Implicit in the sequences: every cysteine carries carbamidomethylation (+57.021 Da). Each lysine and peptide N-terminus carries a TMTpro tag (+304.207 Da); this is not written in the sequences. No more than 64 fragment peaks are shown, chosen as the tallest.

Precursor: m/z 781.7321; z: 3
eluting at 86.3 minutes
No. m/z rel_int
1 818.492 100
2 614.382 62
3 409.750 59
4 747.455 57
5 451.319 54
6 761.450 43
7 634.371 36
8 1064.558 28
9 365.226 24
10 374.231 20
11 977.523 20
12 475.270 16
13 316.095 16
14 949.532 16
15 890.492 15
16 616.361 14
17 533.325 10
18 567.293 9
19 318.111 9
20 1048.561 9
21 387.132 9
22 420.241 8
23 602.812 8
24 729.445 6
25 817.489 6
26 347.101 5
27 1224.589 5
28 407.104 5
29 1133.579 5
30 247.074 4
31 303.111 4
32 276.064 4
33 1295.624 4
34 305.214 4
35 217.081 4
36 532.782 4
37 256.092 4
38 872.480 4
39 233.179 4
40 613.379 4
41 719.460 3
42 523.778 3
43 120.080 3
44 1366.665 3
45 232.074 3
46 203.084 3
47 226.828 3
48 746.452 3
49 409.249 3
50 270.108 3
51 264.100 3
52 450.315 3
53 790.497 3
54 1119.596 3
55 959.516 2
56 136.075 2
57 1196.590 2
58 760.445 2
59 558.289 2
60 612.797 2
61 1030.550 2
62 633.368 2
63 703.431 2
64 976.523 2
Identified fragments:
mz,ion
451.319,y1 +K
614.382,y2 +Y
761.450,y3 +F
890.492,y4 +E
977.523,y5 +S
1048.561,y6 +A
1119.596,y7 +A
420.241,b1 +D
533.325,b2 +I
634.371,b3 +T
747.455,b4 +L
818.492,b5 +A
949.532,b6 +M
1064.558,b7 +D
1224.589,b8 +C
1295.624,b9 +A
1366.665,b10 +A
872.480,y4-H2O
959.516,y5-H2O
1030.550,y6-H2O
616.361,b3-H2O
729.445,b4-H2O
719.460,a4
790.497,a5
1196.590,a8
203.084,AM internal
217.081,SE internal
232.074,CA internal
247.074,MD internal
276.064,DC internal
303.111,CAA internal
318.111,AMD internal
347.101,DCA internal
407.104,MDC internal
120.080,F immonium
136.075,Y immonium
305.214,tag ion
Proposed peptide: DITLAMDCAASEFYK - 0.99
Modifications: only the fixed ones; Molecular formula: C91[13C]14H165N19[15N]4O32S2; Explained intensity: 72%; Cleavages seen: 14 of 14; Observed mass: 2342.174 Da; Residues the ladder does not order: none

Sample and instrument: The protease here was trypsin. The experiment used Orbitrap Fusion Lumos as its mass spectrometer.